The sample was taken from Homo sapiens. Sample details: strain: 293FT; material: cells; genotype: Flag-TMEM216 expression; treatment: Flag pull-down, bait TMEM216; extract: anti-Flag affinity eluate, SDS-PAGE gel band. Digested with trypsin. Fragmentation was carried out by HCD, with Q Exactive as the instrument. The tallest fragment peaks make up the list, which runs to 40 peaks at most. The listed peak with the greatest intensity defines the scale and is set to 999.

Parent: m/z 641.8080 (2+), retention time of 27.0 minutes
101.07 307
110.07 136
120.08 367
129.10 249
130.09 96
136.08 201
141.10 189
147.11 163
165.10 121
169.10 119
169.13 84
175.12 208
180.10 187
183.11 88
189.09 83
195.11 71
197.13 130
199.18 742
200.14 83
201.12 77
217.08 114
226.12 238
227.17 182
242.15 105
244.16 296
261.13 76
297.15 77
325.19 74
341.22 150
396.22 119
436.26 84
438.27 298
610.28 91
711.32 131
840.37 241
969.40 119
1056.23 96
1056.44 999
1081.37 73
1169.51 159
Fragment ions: 175.12 [y(1)+ +R], 610.28 [y(4)+ +C[Carbamidomethyl]FQ], 711.32 [y(5)+ +T], 840.37 [y(6)+ +E], 969.40 [y(7)+ +E], 1056.44 [y(8)+ +S], 1169.51 [y(9)+ +L], 227.17 [b(2)+ +IL], 199.18 [a(2)+], 183.11 [internal LS-H2O], 189.09 [internal SE-CO], 201.12 [internal LS], 217.08 [internal SE], 101.07 [imm(Q)], 120.08 [imm(F)]
Peptide: ILSEETC[Carbamidomethyl]FQR
Reliability: high
Other candidates: none
Monoisotopic mass: 1281.6023 Da | Mass error: -0.7 ppm | Share of listed intensity explained: 53% | Cleavages seen: 7 of 9 | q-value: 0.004 | Protein: RAD50-interacting protein 1 (RINT1, Q6NUQ1) | Protein's organism: Homo sapiens | Neutral mass: 1281.601 Da | Peptide ends: one end was not made by the enzyme